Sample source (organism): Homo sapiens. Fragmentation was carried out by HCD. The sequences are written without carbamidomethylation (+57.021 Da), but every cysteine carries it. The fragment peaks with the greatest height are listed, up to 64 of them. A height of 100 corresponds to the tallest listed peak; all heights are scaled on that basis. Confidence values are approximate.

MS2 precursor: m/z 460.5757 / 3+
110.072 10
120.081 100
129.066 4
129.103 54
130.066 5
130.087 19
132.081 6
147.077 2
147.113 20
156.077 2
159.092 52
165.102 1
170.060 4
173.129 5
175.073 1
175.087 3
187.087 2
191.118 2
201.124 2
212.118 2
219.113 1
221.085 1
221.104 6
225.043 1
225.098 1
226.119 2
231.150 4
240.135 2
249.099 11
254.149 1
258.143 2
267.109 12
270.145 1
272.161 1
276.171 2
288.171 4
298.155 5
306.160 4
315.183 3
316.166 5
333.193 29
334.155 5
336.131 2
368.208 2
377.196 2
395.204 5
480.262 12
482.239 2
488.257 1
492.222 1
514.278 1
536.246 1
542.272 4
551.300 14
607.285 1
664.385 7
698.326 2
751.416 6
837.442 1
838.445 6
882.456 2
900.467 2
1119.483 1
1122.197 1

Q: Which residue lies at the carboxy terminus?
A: It is lysine (K).

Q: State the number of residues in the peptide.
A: It contains 11 residues.

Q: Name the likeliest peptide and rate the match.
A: FKEHSSLAFWK
How sure: 99%

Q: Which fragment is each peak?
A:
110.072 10 imm. H
120.081 100 imm. F
129.066 4 none
129.103 54 y1-H2O
130.066 5 none
130.087 19 y1-NH3
132.081 6 none
147.077 2 int SS-CO
147.113 20 y1
156.077 2 none
159.092 52 imm. W
165.102 1 none
170.060 4 none
173.129 5 int SL-CO
175.073 1 int SS
175.087 3 none
187.087 2 none
191.118 2 int AF-CO
201.124 2 int SL
212.118 2 none
219.113 1 int AF
221.085 1 none
221.104 6 none
225.043 1 none
225.098 1 int HS
226.119 2 none
231.150 4 none
240.135 2 int KE-H2O
249.099 11 int EH-H2O
254.149 1 int SLA-H2O
258.143 2 int KE
267.109 12 int EH
270.145 1 none
272.161 1 int SLA
276.171 2 b2
288.171 4 none
298.155 5 none
306.160 4 int FW-CO
315.183 3 y2-H2O
316.166 5 y2-NH3
333.193 29 y2
334.155 5 int FW
336.131 2 none
368.208 2 none
377.196 2 int KEH-H2O
395.204 5 int KEH
480.262 12 y3
482.239 2 int KEHS
488.257 1 y8^2+
492.222 1 none
514.278 1 a4
536.246 1 none
542.272 4 b4
551.300 14 y4
607.285 1 none
664.385 7 y5
698.326 2 b6-H2O
751.416 6 y6
837.442 1 none
838.445 6 y7
882.456 2 b8-H2O
900.467 2 b8
1119.483 1 none
1122.197 1 none

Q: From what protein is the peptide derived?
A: Beta-2-glycoprotein 1 (APOH, P02749), residues 326 to 336.

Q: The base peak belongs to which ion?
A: The ion imm. F accounts for m/z 120.081: the immonium ion of phenylalanine.

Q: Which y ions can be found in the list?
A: y1, y2, y3, y4, y5, y6, y7 and y8.

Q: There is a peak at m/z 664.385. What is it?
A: m/z 664.385 is identified as y5, representing the last 5 residues (LAFWK), charge 1+.